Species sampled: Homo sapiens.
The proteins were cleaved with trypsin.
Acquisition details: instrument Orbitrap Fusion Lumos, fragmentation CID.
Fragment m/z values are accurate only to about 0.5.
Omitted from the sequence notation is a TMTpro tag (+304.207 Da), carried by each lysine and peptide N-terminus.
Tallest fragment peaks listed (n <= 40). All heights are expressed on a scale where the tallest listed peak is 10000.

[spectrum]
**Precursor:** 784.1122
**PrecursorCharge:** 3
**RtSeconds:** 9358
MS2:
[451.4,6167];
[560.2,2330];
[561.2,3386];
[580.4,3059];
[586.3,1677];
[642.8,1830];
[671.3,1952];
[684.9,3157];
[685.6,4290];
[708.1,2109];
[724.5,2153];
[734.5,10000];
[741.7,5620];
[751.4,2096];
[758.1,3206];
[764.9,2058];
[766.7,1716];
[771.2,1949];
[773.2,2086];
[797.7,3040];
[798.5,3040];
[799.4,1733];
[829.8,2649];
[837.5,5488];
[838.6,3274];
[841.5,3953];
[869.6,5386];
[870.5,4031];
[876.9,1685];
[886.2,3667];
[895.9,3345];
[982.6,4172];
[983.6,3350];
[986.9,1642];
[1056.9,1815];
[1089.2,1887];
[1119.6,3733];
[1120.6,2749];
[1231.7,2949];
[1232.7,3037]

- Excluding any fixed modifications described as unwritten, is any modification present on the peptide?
  Nope.

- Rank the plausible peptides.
  QQYLPLALHLASEFFLR, 99%

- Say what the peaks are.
  b(9)²⁺ at 684.9, b(3) at 724.5, b(10)²⁺ at 741.7, y(6) at 798.5, y(6) isotope at 799.4, b(4) at 837.5, b(4) isotope at 838.6, y(7) at 869.6, y(15)²⁺ at 895.9, y(8) at 982.6, y(9) at 1119.6, y(9) isotope at 1120.6, b(8) at 1231.7, y(10) at 1232.7